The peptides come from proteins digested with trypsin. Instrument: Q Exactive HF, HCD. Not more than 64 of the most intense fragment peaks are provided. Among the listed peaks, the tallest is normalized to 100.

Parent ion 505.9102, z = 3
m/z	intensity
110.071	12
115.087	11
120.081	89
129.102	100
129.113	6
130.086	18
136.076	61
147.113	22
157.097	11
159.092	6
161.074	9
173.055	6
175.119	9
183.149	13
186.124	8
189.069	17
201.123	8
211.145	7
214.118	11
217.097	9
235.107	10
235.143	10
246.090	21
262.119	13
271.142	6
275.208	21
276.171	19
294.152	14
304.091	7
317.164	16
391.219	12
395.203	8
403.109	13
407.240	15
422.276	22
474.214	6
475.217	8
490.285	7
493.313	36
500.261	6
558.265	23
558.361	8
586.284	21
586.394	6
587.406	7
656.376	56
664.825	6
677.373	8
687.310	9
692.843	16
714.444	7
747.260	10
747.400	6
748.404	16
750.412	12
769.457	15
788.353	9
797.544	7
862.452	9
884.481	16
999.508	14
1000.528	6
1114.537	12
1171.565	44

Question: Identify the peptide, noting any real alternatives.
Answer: MGGVGDDDIYAFKK 99%

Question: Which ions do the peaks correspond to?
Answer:
120.08 → immonium F
129.10 → y1-H2O
130.09 → y1-NH3
136.08 → immonium Y
147.11 → y1
157.10 → GV internal
161.07 → a2
173.06 → GD internal
189.07 → b2
214.12 → GGV internal
235.11 → YA internal
246.09 → b3
271.14 → GGVG internal
275.21 → y2
276.17 → FK internal
403.11 → GDDD internal
422.28 → y3
493.31 → y4
500.26 → y8(2+)
586.28 → y10(2+)
656.38 → y5
692.84 → y13(2+)
747.26 → b8
769.46 → y6
884.48 → y7
999.51 → y8
1114.54 → y9
1171.57 → y10

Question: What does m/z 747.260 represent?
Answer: At m/z 747.260: b8, corresponding to the first 8 residues (MGGVGDDD), charge 1+.

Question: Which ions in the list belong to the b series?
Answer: b2, b3 and b8.

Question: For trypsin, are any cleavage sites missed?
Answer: The missed-cleavage count is 1, with no cut after K13.